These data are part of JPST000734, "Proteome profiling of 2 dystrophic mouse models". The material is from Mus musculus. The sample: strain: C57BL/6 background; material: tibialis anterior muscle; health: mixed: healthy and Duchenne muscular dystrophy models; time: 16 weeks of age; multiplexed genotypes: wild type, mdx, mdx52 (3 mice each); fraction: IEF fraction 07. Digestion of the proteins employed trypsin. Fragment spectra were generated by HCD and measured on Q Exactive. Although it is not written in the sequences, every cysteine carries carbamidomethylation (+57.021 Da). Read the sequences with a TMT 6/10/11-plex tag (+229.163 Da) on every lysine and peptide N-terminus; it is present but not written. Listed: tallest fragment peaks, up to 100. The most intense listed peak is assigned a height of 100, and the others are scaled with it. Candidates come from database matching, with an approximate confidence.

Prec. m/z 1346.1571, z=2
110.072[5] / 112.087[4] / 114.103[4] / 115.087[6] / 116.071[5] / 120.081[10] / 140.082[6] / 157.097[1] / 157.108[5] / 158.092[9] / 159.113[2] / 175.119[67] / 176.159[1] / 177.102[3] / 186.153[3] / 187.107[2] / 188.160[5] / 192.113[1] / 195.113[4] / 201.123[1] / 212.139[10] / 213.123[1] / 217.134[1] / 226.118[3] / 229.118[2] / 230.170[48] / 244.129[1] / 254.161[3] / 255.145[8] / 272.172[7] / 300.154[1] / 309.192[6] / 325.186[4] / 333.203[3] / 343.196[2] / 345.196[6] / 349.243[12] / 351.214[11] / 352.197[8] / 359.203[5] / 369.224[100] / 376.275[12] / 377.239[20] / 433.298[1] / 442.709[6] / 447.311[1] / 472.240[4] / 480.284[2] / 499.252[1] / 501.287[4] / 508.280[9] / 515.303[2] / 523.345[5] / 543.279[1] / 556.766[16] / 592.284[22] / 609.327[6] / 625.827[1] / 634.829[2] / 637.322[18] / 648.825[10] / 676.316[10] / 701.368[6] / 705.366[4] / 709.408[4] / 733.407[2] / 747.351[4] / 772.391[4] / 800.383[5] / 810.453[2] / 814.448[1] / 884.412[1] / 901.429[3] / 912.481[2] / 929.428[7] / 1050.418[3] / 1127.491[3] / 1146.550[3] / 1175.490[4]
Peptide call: FMEYEMDLTFVGVVGM[Oxidation]LDPPR (0.85) / FMEYEM[Oxidation]DLTFVGVVGMLDPPR (0.05)
The doubt is over which residue is modified.
Modified residues: oxidation on M16
Calculated monoisotopic mass: 2690.2997 Da
Error: -0.0 ppm
Explained intensity: 63%
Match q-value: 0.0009
From protein: Sarcoplasmic/endoplasmic reticulum calcium ATPase 1 (Atp2a1, Q8R429)
Protein's organism: Mus musculus
Stretches of unproven order: M6-D7, L8-D18
Assignments (first sequence): imm(R-NH3) at 112.087, imm(F) at 120.081, VG internal at 157.097, y(1)-H2O at 157.108, y(1)-NH3 at 158.092, y(1) at 175.119, PP internal at 195.113, DL-CO internal at 201.123, DL internal at 229.118, tag ion at 230.170, y(2)-H2O at 254.161, y(2)-NH3 at 255.145, y(2) at 272.172, a(1) at 349.243, y(3)-H2O at 351.214, y(3)-NH3 at 352.197, y(3) at 369.224, b(1) at 377.239, a(2) at 480.284, b(2) at 508.280, a(3) at 609.327, b(3) at 637.322, a(4) at 772.391, b(4) at 800.383, a(5) at 901.429, b(5) at 929.428, b(7) at 1175.490